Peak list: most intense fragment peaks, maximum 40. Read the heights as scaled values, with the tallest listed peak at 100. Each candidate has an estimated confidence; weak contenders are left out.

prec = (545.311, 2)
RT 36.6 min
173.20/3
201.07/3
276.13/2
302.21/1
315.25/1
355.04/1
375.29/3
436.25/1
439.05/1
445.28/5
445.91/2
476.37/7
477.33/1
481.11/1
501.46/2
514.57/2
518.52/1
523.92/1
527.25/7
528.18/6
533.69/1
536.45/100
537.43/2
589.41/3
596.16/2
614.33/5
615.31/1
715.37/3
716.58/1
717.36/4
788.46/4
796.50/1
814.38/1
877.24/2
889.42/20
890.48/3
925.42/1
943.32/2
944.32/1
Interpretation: SLTAQITVEK
Assignment confidence: 0.99
Mods: none
Calculated mass: 1088.6077 Da
Bond coverage: 7 of 9
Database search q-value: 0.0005
Peak assignments:
536.45  p-H2O 2+
889.42  y_8
476.37  y_4
614.33  b_6
445.28  y_8 2+
788.46  y_7
717.36  y_6
201.07  b_2
589.41  y_5
375.29  y_3
715.37  b_7
890.48  y_8 iso1
173.20  a_2
276.13  y_2
477.33  y_4 iso1
615.31  b_6 iso1

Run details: Sample conditions: medium: YCFA medium. The proteins underwent trypsin digestion. Fragmentation by CID. Expect fragment mass errors of up to 0.5 m/z.